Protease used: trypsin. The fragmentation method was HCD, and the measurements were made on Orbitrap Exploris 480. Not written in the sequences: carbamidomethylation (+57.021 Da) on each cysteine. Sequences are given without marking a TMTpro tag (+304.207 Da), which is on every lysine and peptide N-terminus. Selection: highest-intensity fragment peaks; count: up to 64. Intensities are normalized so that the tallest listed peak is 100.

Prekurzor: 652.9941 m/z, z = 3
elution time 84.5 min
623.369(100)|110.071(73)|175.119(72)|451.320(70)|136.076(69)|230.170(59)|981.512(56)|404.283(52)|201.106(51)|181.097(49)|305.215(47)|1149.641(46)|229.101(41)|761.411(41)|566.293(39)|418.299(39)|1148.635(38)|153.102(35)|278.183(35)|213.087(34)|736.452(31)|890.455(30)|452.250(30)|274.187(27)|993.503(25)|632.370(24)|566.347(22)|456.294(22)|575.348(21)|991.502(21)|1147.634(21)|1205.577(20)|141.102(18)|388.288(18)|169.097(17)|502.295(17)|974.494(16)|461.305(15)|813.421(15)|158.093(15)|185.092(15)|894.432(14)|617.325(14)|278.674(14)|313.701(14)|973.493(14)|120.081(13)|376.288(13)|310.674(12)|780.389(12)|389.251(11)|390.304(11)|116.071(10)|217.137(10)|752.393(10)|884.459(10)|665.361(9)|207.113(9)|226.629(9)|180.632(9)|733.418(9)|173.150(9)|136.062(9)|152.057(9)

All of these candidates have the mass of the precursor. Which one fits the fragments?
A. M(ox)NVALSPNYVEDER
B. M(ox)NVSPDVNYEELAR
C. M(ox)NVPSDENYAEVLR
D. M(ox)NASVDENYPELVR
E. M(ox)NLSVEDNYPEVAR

Candidate B, M(ox)NVSPDVNYEELAR.

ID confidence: firm
Labelled peaks: 175.12 = y1+, 617.33 = y5+, 780.39 = y6+, 894.43 = y7+, 993.50 = y8+, 1205.58 = y10+, 452.25 = b1+, 566.29 = b2+, 665.36 = b3+, 752.39 = b4+, 158.09 = y1-NH3+, 502.30 = b2-CH4SO+, 136.08 = immonium Y, 305.22 = intact tag
Probably co-isolated: VGNGEETPMIGDK (3+, m/z 652.35): 451.32 = y1+, 461.31 = b2+, 566.35 = y2+, 575.35 = b3+, 623.37 = y3+, 632.37 = b4+, 736.45 = y4+, 761.41 = b5+, 890.46 = b6+, 991.50 = b7+